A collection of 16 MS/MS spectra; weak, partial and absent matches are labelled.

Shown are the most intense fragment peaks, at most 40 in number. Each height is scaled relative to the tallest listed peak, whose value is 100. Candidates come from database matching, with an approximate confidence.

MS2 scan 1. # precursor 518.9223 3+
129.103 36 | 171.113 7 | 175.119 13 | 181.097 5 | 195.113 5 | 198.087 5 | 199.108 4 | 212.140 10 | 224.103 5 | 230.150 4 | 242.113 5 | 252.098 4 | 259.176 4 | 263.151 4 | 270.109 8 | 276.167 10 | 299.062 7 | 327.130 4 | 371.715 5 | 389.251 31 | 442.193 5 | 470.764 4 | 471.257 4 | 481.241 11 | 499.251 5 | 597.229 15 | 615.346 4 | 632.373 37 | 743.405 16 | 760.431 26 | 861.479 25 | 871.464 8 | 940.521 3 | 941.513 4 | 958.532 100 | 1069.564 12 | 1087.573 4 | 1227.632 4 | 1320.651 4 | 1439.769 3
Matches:
* KTS(ph)AEPTQDKLTR (confidence 95%)
Annotation: 171.11 internal PT-CO, 175.12 y1, 181.10 internal PT-H2O, 199.11 internal PT, 212.14 b2-H2O, 230.15 b2, 259.18 y4 2+, 276.17 y2, 371.72 y6-H2O 2+, 389.25 y3, 442.19 internal PTQD, 470.76 y8-H2O 2+, 471.26 y8-NH3 2+, 499.25 b5-H3PO4, 597.23 b5, 615.35 y5-NH3, 632.37 y5, 743.41 y6-NH3, 760.43 y6, 861.48 y7, 940.52 y8-H2O, 941.51 y8-NH3, 958.53 y8, 1069.56 y9-H2O, 1087.57 y9, 1227.63 y11-H3PO4

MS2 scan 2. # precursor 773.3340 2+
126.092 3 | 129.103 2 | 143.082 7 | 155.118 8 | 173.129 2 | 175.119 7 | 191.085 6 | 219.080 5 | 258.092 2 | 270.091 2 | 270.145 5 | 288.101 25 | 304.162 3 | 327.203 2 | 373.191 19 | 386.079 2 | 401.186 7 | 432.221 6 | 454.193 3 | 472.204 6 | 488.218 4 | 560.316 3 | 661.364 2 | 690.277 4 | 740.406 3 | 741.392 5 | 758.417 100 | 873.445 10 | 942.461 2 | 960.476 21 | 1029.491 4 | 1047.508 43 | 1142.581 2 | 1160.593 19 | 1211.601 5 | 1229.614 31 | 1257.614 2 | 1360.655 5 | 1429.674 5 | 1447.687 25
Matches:
* SMS(ph)LSSDPTKQER (confidence 98%)
Annotation: 175.12 y1, 191.09 a2, 219.08 b2, 288.10 b3-H3PO4, 304.16 y2, 327.20 internal PTK, 386.08 b3, 401.19 b4-H3PO4, 432.22 y3, 488.22 b5-H3PO4, 560.32 y4, 661.36 y5, 690.28 b7-H3PO4, 740.41 y6-H2O, 741.39 y6-NH3, 758.42 y6, 873.45 y7, 942.46 y8-H2O, 960.48 y8, 1029.49 y9-H2O, 1047.51 y9, 1142.58 y10-H2O, 1160.59 y10, 1229.61 y11-H3PO4, 1360.66 y12-H3PO4

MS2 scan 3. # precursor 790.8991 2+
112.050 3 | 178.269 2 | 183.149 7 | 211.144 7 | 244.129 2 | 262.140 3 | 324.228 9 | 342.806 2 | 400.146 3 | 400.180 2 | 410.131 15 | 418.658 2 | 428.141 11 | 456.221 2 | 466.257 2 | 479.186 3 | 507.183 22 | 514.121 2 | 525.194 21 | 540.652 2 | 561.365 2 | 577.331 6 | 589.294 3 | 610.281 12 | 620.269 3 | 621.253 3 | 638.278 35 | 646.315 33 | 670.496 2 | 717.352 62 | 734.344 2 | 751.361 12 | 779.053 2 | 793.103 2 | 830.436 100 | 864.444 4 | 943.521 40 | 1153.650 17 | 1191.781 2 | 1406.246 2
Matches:
* (pyro)-QDNSPLIIAGGGGGVDK (confidence 99%)
Annotation: 183.15 internal PL-CO, 211.14 internal PL, 244.13 y2-H2O, 262.14 y2, 324.23 internal PLI, 400.15 a4, 410.13 b4-H2O, 428.14 b4, 507.18 b5-H2O, 525.19 b5, 577.33 y13 2+, 589.29 y7, 610.28 a6, 620.27 b6-H2O, 621.25 b6-NH3, 638.28 b6, 646.32 y8, 717.35 y9, 751.36 b7, 830.44 y10, 864.44 b8, 943.52 y11, 1153.65 y13

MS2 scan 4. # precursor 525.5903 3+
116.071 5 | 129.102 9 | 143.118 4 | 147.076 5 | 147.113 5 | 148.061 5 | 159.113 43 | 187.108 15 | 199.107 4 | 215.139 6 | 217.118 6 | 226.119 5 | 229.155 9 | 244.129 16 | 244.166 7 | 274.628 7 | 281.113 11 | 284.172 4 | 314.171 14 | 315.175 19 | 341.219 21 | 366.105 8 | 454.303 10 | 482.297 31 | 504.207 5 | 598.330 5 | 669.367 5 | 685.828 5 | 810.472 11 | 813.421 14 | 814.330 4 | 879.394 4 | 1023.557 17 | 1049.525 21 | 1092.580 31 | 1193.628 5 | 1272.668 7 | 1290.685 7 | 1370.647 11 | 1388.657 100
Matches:
* SVPTS(ph)PLGSANSLHK (confidence 95%)
Annotation: 129.10 y1-H2O, 147.11 y1, 159.11 a2, 187.11 b2, 199.11 internal PT, 366.11 internal PTS(ph), 598.33 y5, 669.37 y6, 685.83 y13-H2O 2+, 813.42 y8, 1023.56 y10, 1092.58 y11-H3PO4, 1290.69 y13-H3PO4, 1370.65 y13-H2O, 1388.66 y13

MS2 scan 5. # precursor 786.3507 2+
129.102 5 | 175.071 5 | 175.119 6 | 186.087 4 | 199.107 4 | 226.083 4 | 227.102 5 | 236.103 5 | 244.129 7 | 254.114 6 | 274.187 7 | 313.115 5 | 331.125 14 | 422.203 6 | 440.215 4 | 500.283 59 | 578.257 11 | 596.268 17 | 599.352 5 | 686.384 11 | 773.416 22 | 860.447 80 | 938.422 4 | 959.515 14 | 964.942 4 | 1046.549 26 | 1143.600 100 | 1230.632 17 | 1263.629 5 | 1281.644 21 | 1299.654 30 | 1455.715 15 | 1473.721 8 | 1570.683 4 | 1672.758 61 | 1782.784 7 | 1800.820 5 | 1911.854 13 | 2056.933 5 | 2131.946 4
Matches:
* SSS(ph)SPSVSSSVPEVR (confidence 60%)
* SSSS(ph)PSVSSSVPEVR (confidence 35%)
Annotation, taking the likeliest candidate: 175.07 b2, 175.12 y1, 199.11 internal PE-CO, 227.10 internal PE, 274.19 y2, 331.13 b4-H3PO4, 500.28 y4, 599.35 y5, 686.38 y6, 773.42 y7, 860.45 y8, 959.52 y9, 1046.55 y10, 1143.60 y11, 1230.63 y12

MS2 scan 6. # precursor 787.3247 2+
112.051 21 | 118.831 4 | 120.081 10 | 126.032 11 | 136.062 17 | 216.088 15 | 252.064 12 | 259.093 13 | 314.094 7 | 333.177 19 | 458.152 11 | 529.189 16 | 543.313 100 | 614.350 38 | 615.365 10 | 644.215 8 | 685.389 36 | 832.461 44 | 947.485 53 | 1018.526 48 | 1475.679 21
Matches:
* GSDS(ph)EADFAAPIGEK (confidence 50%)
* GS(ph)DSEADFAAPIGEK (confidence 45%)
Annotation, taking the likeliest candidate: 120.08 F immonium, 333.18 y3, 458.15 b5-H3PO4, 529.19 b6-H3PO4, 543.31 y5, 614.35 y6, 644.22 b7-H3PO4, 685.39 y7, 832.46 y8, 947.49 y9, 1018.53 y10

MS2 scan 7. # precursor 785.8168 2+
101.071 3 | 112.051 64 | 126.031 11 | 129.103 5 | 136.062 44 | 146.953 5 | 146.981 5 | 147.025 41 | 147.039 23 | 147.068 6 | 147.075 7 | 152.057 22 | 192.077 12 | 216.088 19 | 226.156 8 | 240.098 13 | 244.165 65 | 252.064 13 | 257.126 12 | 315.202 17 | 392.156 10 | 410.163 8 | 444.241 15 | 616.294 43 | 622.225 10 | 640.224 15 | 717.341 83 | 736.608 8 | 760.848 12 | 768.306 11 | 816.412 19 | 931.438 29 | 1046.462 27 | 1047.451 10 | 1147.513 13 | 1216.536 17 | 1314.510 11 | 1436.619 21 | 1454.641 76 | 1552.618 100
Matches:
* QQS(ph)TDDVTGDEAPK (confidence 95%)
Annotation: 101.07 a1, 129.10 y1-H2O, 226.16 y2-H2O, 240.10 b2-NH3, 244.17 y2, 257.13 b2, 315.20 y3, 444.24 y4, 616.29 y6, 717.34 y7, 816.41 y8, 931.44 y9, 1046.46 y10, 1047.45 y10 isotope, 1147.51 y11, 1216.54 y12-H3PO4, 1314.51 y12

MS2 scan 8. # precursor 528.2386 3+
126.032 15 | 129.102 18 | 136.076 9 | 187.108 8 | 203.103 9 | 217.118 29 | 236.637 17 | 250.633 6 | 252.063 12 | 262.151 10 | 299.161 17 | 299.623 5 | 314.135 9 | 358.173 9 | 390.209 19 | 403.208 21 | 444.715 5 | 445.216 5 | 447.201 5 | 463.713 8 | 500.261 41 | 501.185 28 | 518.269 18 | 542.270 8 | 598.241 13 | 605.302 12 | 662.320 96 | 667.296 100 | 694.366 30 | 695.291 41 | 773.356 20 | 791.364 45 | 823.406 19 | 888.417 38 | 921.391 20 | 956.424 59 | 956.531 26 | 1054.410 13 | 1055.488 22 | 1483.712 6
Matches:
* YRT(ph)PPPEGSQQSR (confidence 99%)
Annotation: 136.08 Y immonium, 250.63 b4-H3PO4 2+, 262.15 y2, 299.16 b5-H3PO4 2+, 299.62 b4 2+, 390.21 y3, 403.21 b3-H3PO4, 444.72 y8 2+, 445.22 y8 2+ isotope, 500.26 b4-H3PO4, 501.19 b3, 518.27 y4, 598.24 b4, 605.30 y5, 662.32 y6, 667.30 a5, 694.37 b6-H3PO4, 695.29 b5, 773.36 y7-H2O, 791.36 y7, 823.41 b7-H3PO4, 888.42 y8, 921.39 b7

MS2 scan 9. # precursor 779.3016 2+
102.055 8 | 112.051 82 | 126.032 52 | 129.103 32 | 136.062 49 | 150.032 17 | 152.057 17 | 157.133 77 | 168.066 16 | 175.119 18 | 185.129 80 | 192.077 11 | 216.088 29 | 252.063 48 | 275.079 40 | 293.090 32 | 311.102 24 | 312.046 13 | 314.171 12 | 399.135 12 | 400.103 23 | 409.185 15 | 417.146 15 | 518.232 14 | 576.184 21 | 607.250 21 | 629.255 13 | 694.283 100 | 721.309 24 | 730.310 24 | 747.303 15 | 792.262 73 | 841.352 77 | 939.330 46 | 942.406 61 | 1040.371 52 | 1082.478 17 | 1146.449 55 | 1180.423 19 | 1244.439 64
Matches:
* ALEGM(ox)TFSES(ph)M(ox)SR (confidence 70%)
* ALEGM(ox)TFSESM(ox)S(ph)R (confidence 25%)
Annotation, taking the likeliest candidate: 102.06 E immonium, 157.13 a2, 175.12 y1, 185.13 b2, 314.17 b3, 409.19 y3, 518.23 b5, 576.18 y4, 607.25 y5-H3PO4, 694.28 y6-H3PO4, 730.31 prec-H3PO4 2+, 747.30 prec-CH4SO 2+, 792.26 y6, 841.35 y7-H3PO4, 939.33 y7, 942.41 y8-H3PO4, 1040.37 y8, 1146.45 y10-H3PO4, 1180.42 y10-CH4SO, 1244.44 y10

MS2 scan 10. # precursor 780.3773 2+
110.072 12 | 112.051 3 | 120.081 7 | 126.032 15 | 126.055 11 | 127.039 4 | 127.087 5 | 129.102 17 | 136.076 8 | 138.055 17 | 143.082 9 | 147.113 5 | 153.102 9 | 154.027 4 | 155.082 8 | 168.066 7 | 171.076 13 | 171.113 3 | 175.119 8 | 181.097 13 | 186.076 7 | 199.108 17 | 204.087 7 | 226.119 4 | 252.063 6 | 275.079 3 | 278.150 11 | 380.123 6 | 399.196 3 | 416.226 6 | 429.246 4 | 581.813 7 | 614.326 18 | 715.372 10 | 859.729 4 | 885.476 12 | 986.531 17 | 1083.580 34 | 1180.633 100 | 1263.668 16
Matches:
* TPT(ph)PPTGLTPTPGSR (confidence 90%)
* T(ph)PTPPTGLTPTPGSR (confidence 10%)
Annotation, taking the likeliest candidate: 127.09 internal PG-CO, 155.08 internal PG, 171.11 a2, 175.12 y1, 181.10 b2-H2O, 199.11 b2, 380.12 b3, 399.20 y4-NH3, 416.23 y4, 581.81 y12-H2O 2+, 614.33 y6, 715.37 y7, 885.48 y9, 986.53 y10, 1083.58 y11, 1180.63 y12, 1263.67 y13-H3PO4

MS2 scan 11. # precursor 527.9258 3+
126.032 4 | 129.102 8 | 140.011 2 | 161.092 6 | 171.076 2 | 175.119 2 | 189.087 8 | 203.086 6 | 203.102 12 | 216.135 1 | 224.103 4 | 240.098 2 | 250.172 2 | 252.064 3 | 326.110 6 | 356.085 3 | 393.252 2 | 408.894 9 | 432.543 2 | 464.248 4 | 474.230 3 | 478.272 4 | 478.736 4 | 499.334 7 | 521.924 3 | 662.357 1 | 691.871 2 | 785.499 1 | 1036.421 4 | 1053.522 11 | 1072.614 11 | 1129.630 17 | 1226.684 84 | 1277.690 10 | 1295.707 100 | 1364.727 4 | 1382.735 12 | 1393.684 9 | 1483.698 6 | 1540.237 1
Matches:
* TSS(ph)PGSAEASKPVKR (confidence 90%)
* TS(ph)SPGSAEASKPVKR (confidence 5%)
Annotation, taking the likeliest candidate: 161.09 a2, 171.08 b2-H2O, 175.12 y1, 189.09 b2, 216.14 internal SK, 250.17 y4 2+, 356.09 b3, 393.25 y7 2+, 499.33 y4, 521.92 prec-H2O 3+, 691.87 y14-H3PO4 2+, 785.50 y7, 1072.61 y10, 1129.63 y11, 1226.68 y12, 1295.71 y13-H3PO4, 1382.74 y14-H3PO4, 1393.68 y13

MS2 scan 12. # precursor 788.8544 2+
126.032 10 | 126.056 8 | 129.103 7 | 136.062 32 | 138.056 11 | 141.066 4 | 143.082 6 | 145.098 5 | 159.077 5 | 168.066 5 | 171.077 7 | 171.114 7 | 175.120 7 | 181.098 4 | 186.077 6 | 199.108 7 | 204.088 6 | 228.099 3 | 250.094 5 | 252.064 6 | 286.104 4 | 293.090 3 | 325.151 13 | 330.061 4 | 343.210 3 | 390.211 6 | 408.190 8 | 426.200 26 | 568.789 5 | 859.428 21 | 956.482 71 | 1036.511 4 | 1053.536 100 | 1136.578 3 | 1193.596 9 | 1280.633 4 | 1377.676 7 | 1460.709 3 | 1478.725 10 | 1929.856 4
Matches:
* TPSGT(ph)PPPSGSSTPAR (confidence 90%)
* TPS(ph)GTPPPSGSSTPAR (confidence 5%)
Annotation, taking the likeliest candidate: 171.11 a2, 175.12 y1, 181.10 b2-H2O, 199.11 b2, 325.15 b4-H2O, 343.21 y3, 426.20 b5-H3PO4, 568.79 y12-H3PO4 2+, 859.43 y9, 956.48 y10, 1036.51 y11-NH3, 1053.54 y11, 1136.58 y12-H3PO4, 1193.60 y13-H3PO4, 1280.63 y14-H3PO4, 1377.68 y15-H3PO4

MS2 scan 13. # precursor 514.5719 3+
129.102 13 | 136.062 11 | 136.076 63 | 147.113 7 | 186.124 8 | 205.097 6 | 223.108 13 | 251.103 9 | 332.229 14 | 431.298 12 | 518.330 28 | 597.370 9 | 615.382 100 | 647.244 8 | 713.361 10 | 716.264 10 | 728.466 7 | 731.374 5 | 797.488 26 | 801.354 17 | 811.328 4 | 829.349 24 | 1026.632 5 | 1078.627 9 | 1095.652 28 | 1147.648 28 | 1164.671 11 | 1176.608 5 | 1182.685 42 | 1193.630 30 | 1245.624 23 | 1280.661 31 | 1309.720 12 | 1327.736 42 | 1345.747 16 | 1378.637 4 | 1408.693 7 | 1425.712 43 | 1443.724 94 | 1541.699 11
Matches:
* YSS(ph)TKS(ph)LPSVGKK (confidence 65%)
* YSST(ph)KS(ph)LPSVGKK (confidence 15%)
* YSS(ph)T(ph)KSLPSVGKK (confidence 5%)
* YS(ph)STKS(ph)LPSVGKK (confidence 5%)
Annotation, taking the likeliest candidate: 129.10 y1-H2O, 136.08 Y immonium, 147.11 y1, 186.12 internal GK, 223.11 a2, 251.10 b2, 332.23 y3, 431.30 y4, 518.33 y5, 597.37 y6-H2O, 615.38 y6, 647.24 b5, 716.26 b6-H3PO4, 728.47 y7, 797.49 y8-H3PO4, 829.35 b7-H3PO4, 1026.63 y10-H3PO4, 1193.63 y11-H3PO4, 1280.66 y12-H3PO4, 1378.64 y12, 1541.70 prec

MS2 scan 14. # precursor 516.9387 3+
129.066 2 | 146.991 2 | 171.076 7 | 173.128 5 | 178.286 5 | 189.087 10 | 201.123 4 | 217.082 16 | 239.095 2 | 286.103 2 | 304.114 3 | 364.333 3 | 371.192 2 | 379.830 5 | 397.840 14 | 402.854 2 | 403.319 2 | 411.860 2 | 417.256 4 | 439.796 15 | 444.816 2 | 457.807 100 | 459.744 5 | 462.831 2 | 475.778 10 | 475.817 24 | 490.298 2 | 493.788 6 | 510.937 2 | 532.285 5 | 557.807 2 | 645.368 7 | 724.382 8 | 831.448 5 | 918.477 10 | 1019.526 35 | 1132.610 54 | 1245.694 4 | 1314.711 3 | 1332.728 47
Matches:
* TDSILTSWLDKNR (confidence 99%)
Annotation: 173.13 internal SI-CO, 189.09 a2, 201.12 internal SI, 217.08 b2, 286.10 b3-H2O, 304.11 b3, 417.26 y3, 459.74 y7 2+, 510.94 prec-H2O 3+, 532.29 y4, 557.81 y9-H2O 2+, 645.37 y5, 724.38 y12 2+, 831.45 y6, 918.48 y7, 1019.53 y8, 1132.61 y9, 1245.69 y10, 1314.71 y11-H2O, 1332.73 y11

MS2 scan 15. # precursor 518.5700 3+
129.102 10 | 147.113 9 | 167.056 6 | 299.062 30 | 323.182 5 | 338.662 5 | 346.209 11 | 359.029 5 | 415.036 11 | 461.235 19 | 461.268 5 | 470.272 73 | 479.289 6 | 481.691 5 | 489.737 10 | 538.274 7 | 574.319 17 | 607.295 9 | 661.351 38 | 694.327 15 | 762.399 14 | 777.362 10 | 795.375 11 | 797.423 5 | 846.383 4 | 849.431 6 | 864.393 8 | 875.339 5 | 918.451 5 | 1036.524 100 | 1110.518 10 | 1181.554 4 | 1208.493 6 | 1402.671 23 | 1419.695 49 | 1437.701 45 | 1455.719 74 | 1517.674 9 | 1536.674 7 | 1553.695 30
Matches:
* KGHSQS(ph)STSLDAQK (confidence 75%)
* KGHS(ph)QSSTSLDAQK (confidence 15%)
* KGHSQSS(ph)TSLDAQK (confidence 5%)
Annotation, taking the likeliest candidate: 129.10 y1-H2O, 147.11 y1, 323.18 b3, 346.21 y3, 461.24 y4, 481.69 b9-H2O 2+, 538.27 b5, 574.32 y5, 607.30 b6-H3PO4, 661.35 y6, 694.33 b7-H3PO4, 762.40 y7, 777.36 prec 2+, 795.38 b8-H3PO4, 849.43 y8, 875.34 b8-H2O, 918.45 y9-H3PO4, 1110.52 b11-H3PO4, 1181.55 b12-H3PO4, 1208.49 b11, 1553.70 prec

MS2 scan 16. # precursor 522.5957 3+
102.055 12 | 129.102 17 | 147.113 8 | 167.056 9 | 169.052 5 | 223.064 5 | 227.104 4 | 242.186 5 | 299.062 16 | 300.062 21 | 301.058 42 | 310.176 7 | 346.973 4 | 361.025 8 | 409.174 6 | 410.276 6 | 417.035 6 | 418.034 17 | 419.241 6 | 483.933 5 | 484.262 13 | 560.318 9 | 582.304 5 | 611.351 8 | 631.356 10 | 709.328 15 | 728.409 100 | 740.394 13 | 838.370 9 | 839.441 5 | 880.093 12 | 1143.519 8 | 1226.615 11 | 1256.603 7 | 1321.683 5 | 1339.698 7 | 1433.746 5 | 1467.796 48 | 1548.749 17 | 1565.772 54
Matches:
* KIS(ph)VSNEPAHLYK (confidence 55%)
* KISVS(ph)NEPAHLYK (confidence 40%)
Annotation, taking the likeliest candidate: 102.06 E immonium, 129.10 y1-H2O, 147.11 y1, 227.10 internal EP, 242.19 b2, 310.18 y2, 410.28 b4-H3PO4, 419.24 internal PAHL, 560.32 y4, 582.30 internal PAHLY, 611.35 b6-H3PO4, 631.36 y5, 709.33 b6, 728.41 y6, 740.39 b7-H3PO4, 838.37 b7, 839.44 y7-H2O, 1143.52 b10, 1226.62 y11-H3PO4, 1256.60 b11, 1321.68 b12-H3PO4, 1339.70 y12-H3PO4, 1565.77 prec

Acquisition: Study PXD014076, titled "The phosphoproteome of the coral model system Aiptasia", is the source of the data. The sample derives from Exaiptasia diaphana. Urea lysis, FASP trypsin/Lys-C digestion, high pH reversed-phase fractionation, TiO2 phosphopeptide enrichment, nanoLC on C18 with Q Exactive HF (DDA) or Orbitrap Fusion Lumos (DIA). The digesting enzyme was trypsin. Processing: isotope clusters collapsed and converted to charge 1; other peaks left as measured.